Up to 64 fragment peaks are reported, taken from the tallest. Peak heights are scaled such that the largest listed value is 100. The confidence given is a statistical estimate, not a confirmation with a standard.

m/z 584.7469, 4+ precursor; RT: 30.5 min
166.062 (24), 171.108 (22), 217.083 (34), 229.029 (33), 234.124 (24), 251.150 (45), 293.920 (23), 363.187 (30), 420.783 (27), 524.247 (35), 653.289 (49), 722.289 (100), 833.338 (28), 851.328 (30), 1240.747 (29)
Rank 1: IHSADESESKGTQDEDEDSEK
Est. probability: 0.90
Molecular formula: C91H142N26O46; Theoretical neutral mass: 2334.9572 Da; Mass error: +0.6 ppm; Intensity explained: 66%; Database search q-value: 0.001; Observed mass: 2334.958 Da; Order not shown by the fragments: I1-H2, S3-D5, S7-D14, D16-D18, S19-K21
Annotated peaks:
mz,ion
217.08,ES internal
251.15,b2
363.19,y3
524.25,b5
653.29,b6
722.29,y6
833.34,y15-H2O^2
851.33,y7

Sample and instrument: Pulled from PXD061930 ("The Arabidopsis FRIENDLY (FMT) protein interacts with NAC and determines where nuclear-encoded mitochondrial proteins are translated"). The sample comes from Arabidopsis thaliana. Peptides were produced with trypsin as the protease. Measurements were performed with Q Exactive Plus as the instrument.